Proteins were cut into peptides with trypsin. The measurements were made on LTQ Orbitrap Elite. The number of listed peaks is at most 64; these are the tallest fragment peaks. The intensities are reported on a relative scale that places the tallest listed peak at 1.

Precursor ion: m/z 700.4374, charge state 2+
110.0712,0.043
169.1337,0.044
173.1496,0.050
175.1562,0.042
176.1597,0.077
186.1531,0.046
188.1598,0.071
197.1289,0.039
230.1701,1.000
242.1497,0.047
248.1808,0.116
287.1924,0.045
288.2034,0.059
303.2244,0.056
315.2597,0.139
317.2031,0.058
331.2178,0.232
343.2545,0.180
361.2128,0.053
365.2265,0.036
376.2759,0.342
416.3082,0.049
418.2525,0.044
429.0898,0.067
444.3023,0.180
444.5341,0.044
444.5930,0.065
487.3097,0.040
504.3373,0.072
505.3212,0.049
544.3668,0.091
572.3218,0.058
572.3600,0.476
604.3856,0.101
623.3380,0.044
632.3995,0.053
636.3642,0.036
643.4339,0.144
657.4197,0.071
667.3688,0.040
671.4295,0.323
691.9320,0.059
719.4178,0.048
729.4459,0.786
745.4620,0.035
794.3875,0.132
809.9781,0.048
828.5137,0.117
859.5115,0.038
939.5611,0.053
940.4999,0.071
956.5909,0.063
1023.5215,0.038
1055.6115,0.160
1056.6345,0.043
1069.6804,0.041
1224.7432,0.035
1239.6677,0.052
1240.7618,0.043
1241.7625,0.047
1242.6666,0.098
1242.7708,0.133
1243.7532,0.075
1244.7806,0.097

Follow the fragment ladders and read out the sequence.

Precursor m/z 700.4374 at 2+ works out to 1398.860 Da neutral mass.

y ions: C-terminus first, starting mass water plus a proton (19.018):
y1 376.2759: +357.2581 = K(+229.16)
y2 504.3373: +128.0614 = Q
y3 632.3995: +128.0622 = Q
y4 729.4459: +97.0464 = P
y5 828.5137: +99.0678 = V
MH+ - last y ion: 571.35 = a gap consistent with R + W, after taking off the terminal +229.16

The b ions, taken from the N-terminus, build up from a proton (1.007):
b1 331.2178: +330.2105 = T with the terminal +229.16
b2 444.3023: +113.0845 = L/I
b3 572.3600: +128.0577 = Q
b4 671.4295: +99.0695 = V

Result: [+229.1629]-TIQVPQQK[+229.1629], 1398.860 Da (calculated). Note that the steps do not separate L from I.

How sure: very strong
Explained peaks: tag ion (230.1701), y4 (729.4459), b3 (572.3600), y1 (376.2759), b4 (671.4295), b1 (331.2178), b2 (444.3023), a4 (643.4339), y5 (828.5137), a3 (544.3668), y2 (504.3373), a1 (303.2244), y3 (632.3995), a2 (416.3082), internal-IQ (242.1497), internal-VP-CO (169.1337), y2-NH3 (487.3097), internal-VP (197.1289), y4^2 (365.2265)